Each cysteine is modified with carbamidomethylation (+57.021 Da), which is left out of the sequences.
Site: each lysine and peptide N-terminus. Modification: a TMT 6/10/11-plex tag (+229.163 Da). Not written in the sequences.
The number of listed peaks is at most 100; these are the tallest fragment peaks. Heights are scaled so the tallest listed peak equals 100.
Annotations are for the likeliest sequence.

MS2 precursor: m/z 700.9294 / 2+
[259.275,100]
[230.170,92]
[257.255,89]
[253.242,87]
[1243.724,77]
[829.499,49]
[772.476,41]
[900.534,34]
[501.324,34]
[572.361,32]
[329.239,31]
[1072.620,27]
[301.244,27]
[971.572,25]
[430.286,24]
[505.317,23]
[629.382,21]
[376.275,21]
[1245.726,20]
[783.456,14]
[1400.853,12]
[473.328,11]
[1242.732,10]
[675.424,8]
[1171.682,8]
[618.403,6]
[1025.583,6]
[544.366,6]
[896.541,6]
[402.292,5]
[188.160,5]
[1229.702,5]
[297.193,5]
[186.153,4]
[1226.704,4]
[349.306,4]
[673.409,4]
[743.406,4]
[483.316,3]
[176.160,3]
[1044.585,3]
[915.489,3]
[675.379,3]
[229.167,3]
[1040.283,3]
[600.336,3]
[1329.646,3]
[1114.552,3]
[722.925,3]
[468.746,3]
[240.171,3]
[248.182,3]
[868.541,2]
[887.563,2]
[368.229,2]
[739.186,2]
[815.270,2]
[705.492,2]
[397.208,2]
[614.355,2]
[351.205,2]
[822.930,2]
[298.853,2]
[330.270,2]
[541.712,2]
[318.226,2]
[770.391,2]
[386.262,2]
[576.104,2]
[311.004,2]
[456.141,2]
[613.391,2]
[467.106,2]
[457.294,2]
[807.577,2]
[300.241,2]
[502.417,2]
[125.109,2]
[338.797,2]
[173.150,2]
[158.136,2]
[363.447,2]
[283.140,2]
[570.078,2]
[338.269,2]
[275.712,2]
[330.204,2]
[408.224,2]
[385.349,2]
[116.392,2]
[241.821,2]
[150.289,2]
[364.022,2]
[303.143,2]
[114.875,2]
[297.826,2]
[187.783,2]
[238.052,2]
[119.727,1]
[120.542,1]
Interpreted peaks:
- y1 +K, 376.275
- y2 +E, 505.317
- y3 +I, 618.403
- y4 +G, 675.424
- y5 +P, 772.476
- y6 +G, 829.499
- y7 +A, 900.534
- y8 +A, 971.572
- y9 +T, 1072.620
- b1 +V, 329.239
- b2 +T, 430.286
- b3 +A, 501.324
- b4 +A, 572.361
- b5 +G, 629.382
- b7 +PG, 783.456
- b8 +I, 896.541
- b9 +E, 1025.583
- b3-H2O, 483.316
- a1, 301.244
- a2, 402.292
- a3, 473.328
- a4, 544.366
- a8, 868.541
- precursor, 1400.853
- int(AGPG), 283.140
- int(PGIE), 397.208
- intact tag, 230.170
Suggested sequence: VTAAGPGIEK
Reliability: high, 99%
Mods: only the fixed ones
Chemical formula: C57[13C]8H111N13[15N]2O18
Mass error: +0.1 ppm
Intensity explained: 51%
Backbone bonds with an ion: 9 of 9
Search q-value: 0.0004
Observed mass: 1399.844 Da

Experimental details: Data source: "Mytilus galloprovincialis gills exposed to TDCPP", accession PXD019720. Organism: Mytilus galloprovincialis. The sample: run type: fraction series; material: gills; mixed conditions: control, solvent control (acetone) and TDCPP 10 µg/L at 7 and 28 days; extract: high pH reversed-phase peptide fraction; fraction: fraction 5. Digestion enzyme: trypsin. Spectra from LTQ Orbitrap Elite.